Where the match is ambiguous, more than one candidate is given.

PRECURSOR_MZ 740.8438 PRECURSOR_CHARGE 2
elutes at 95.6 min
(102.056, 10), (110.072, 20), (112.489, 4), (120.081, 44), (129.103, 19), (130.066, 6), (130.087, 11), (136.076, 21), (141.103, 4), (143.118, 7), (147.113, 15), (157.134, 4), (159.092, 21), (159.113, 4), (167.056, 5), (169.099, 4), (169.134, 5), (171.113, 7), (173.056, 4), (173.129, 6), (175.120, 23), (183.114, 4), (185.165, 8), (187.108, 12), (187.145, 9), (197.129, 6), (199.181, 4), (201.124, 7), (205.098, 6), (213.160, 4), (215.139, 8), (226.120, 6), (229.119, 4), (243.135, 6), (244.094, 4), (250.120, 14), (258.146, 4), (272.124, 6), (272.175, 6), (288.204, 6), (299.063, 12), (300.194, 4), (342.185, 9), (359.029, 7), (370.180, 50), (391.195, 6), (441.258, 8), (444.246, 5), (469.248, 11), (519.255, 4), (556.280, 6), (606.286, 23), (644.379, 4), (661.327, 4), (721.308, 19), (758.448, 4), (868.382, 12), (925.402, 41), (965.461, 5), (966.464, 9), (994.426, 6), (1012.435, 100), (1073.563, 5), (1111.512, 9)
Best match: C[Pyro-carbamidomethyl]LLVSGFDSQSER
Assignment confidence: likely, 70%
Other possibilities: none
Ions assigned: E immonium at 102.056 | F immonium at 120.081 | internal VS-CO at 159.113 | internal VS-H2O at 169.099 | y1 at 175.120 | internal LV-CO at 185.165 | internal VS at 187.108 | internal GF at 205.098 | internal LV at 213.160 | internal LVS at 300.194 | a3 at 342.185 | b3 at 370.180 | y3 at 391.195 | b4 at 469.248 | y4 at 519.255 | b5 at 556.280 | y5 at 606.286 | y6 at 721.308 | y7 at 868.382 | y8 at 925.402 | y9-H2O at 994.426 | y9 at 1012.435 | y10 at 1111.512

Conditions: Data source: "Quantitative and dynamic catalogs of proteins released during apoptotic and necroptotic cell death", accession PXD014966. The specimen is from Homo sapiens. The sample: time: 7 h; method: label-free. Cleavage enzyme: trypsin. Fragmentation used: HCD.